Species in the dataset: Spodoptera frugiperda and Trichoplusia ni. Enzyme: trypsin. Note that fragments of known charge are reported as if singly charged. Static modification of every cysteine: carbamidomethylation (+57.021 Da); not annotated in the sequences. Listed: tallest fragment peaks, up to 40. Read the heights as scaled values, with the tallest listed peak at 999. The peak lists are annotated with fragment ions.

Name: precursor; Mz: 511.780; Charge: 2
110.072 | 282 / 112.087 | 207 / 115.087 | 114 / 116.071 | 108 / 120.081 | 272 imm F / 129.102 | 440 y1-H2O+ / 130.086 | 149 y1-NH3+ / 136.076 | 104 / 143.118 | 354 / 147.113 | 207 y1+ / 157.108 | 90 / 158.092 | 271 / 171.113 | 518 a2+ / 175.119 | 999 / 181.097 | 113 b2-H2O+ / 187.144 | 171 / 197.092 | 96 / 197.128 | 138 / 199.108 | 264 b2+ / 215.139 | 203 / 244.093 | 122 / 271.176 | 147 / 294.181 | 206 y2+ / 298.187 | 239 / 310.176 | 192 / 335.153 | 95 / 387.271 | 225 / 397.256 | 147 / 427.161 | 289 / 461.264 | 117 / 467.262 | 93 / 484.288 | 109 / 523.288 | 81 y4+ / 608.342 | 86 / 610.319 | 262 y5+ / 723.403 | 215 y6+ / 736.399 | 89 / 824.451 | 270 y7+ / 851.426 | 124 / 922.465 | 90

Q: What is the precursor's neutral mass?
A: In daltons, 1021.545, from (m/z − 1.00728) × 2.

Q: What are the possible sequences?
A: TPTLSTQFK
Certainty: 99%

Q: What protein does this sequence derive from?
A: Myosin-VIIa isoform X1 (LOC118273718, A0A9R0ENE9, Spodoptera frugiperda), residues 602 to 610 (shared; other genes: 3).

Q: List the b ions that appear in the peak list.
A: b2.